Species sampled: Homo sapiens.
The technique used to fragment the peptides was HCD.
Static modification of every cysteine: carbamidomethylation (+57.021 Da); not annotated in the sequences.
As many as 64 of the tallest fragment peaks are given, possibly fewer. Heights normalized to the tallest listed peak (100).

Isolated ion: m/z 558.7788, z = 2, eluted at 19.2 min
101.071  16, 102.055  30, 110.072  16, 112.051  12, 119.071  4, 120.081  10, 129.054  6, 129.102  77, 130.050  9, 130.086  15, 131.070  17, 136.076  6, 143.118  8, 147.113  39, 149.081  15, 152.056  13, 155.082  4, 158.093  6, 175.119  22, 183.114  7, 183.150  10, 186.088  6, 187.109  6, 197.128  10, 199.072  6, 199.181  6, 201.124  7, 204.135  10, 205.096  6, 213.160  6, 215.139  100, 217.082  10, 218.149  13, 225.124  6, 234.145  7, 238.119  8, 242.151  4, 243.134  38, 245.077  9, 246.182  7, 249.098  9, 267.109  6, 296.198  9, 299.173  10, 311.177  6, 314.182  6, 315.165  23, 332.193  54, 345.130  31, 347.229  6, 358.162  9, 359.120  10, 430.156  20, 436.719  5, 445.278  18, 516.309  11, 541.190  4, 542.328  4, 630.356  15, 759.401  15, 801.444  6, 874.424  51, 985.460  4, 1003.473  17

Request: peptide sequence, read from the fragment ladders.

The precursor, m/z 558.7788 with charge state 2+, has neutral mass 1115.543 Da.

y ions read from the C-terminal end; the starting point is water plus a proton (19.018):
y1 147.113: +128.095 = K
y2 218.149: +71.036 = A
y3 332.193: +114.044 = N
y4 445.278: +113.085 = L/I
y5 516.309: +71.031 = A
y6 630.356: +114.047 = N
y7 759.401: +129.045 = E
y8 874.424: +115.023 = D
y9 1003.473: +129.049 = E
From the final y ion to the whole peptide (MH+): 113.08 = L/I

The b-ion series, read from the N-terminus, with a start of 1.007 (one proton):
b2 243.134: +242.127 = tentatively E + L/I, or K + N, order unknown
b3 358.162: +115.028 = D

Record: peptide LEDENAINAK, matched; mass 1115.546 Da, calculated. Caveat: nothing in these steps tells L from I.

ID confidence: confident
Annotated peaks: a2 at 215.139 | y1-18 at 129.102 | y3 at 332.193 | y8 at 874.424 | y1 at 147.113 | b2 at 243.134 | E immonium at 102.055 | y3-17 at 315.165 | internal-DENA at 430.156 | y4 at 445.278 | y9 at 1003.473 | y1-17 at 130.086 | y7 at 759.401 | y6 at 630.356 | y2 at 218.149 | y5 at 516.309 | internal-ED-28 at 217.082 | internal-NAI at 299.173 | internal-DEN at 359.120 | internal-ED at 245.077 | b3 at 358.162 | y2-17 at 201.124 | y3-18 at 314.182 | internal-NA-28 at 158.093 | b2-18 at 225.124 | internal-NA at 186.088 | y9-18 at 985.460